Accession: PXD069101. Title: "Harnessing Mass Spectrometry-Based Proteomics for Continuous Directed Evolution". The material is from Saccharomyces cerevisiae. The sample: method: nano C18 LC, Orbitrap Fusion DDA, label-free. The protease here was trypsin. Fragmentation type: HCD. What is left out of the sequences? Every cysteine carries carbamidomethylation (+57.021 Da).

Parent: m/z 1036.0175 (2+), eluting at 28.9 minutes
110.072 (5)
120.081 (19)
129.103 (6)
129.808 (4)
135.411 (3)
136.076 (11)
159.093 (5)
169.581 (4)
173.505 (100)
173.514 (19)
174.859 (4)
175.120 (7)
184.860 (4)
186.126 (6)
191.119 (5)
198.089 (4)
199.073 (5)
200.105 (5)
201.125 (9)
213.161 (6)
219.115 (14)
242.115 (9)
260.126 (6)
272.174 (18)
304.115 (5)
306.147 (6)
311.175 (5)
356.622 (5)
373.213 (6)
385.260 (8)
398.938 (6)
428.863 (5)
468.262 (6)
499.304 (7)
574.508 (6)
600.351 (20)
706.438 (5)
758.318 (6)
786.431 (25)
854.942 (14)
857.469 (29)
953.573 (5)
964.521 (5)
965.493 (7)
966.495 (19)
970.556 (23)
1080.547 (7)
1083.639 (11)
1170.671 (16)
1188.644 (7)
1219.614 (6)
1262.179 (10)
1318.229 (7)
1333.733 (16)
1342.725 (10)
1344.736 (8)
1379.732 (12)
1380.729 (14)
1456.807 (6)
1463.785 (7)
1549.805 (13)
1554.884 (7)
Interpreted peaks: Imm-F at 120.081; Imm-Y at 136.076; Imm-W at 159.093; y1 at 175.120; a2 at 191.119; b2 at 219.115; internal AST-H2O at 242.115; internal AST at 260.126; y2 at 272.174; internal STD at 304.115; b3 at 306.147; y3 at 385.260; y4 at 499.304; y5 at 600.351; y6 at 786.431; y7 at 857.469; y8 at 970.556; y9 at 1083.639; y10 at 1170.671; y11 at 1333.733; y13 at 1549.805
Peptide candidates:
1) FASTDSEYSLLAWTNIPR	favoured, 75%
2) FASTDSEYSLLAWTNLPR	outside chance, 20%
The sequence fits with Ile and with Leu.
Measured neutral mass: 2070.020 Da